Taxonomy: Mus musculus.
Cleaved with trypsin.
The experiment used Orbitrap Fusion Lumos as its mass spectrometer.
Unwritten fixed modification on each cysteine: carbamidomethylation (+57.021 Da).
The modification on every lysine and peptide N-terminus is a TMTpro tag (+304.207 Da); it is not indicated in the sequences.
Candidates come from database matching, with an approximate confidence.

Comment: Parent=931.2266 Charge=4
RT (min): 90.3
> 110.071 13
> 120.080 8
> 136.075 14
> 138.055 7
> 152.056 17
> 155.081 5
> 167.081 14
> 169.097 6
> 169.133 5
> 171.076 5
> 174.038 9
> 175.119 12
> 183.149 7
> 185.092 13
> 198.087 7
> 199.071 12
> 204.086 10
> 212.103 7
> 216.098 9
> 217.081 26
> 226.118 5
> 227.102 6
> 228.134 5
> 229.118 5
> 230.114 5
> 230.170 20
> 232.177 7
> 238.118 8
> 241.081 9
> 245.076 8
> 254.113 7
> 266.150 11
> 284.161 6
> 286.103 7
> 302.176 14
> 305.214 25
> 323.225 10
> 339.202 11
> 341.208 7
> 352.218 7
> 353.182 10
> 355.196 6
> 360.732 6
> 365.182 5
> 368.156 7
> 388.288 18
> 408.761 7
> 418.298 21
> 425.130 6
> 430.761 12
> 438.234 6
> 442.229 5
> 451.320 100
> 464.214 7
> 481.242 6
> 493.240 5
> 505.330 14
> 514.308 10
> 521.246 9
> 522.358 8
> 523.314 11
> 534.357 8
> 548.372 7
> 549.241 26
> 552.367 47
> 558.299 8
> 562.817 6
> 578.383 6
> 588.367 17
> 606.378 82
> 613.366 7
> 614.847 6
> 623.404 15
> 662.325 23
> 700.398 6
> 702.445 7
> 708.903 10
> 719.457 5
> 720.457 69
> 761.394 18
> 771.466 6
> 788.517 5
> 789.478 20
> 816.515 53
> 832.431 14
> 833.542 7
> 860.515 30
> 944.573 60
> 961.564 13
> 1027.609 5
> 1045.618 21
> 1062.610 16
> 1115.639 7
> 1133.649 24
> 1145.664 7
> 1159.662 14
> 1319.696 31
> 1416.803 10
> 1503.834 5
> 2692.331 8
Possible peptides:
1. LSTPLQTNCTASESVVQSPSVATTAS[Phospho]PATK: 99%
Theoretical neutral mass: 3720.8778 Da; Mass error: -0.1 ppm; Explained intensity: 64%; Taxon: Mus musculus
What each peak is: 451.320 y1, 552.367 y2, 623.404 y3, 720.457 y4, 360.732 y4^2, 418.298 b1, 505.330 b2, 606.378 b3, 816.515 b5, 944.573 b6, 1045.618 b7, 1159.662 b8, 1319.696 b9, 534.357 y2-H2O, 702.445 y4-H2O, 352.218 y4-NH3^2, 789.478 y5-H3PO4, 860.515 y6-H3PO4, 430.761 y6-H3PO4^2, 961.564 y7-H3PO4, 1062.610 y8-H3PO4, 1133.649 y9-H3PO4, 1416.803 y12-H3PO4, 708.903 y12-H3PO4^2, 1503.834 y13-H3PO4, 588.367 b3-H2O, 1027.609 b7-H2O, 578.383 a3, 788.517 a5, 167.081 int SP-H2O, 169.097 int PA, 185.092 int SP, 198.087 int TN-H2O, 199.071 int SE-H2O, 212.103 int QT-H2O, 216.098 int TN, 217.081 int SE, 228.134 int VQ, 230.114 int QT, 266.150 int PSV-H2O, 284.161 int PSV, 339.202 int PLQ, 355.196 int PSVA, 305.214 tag ion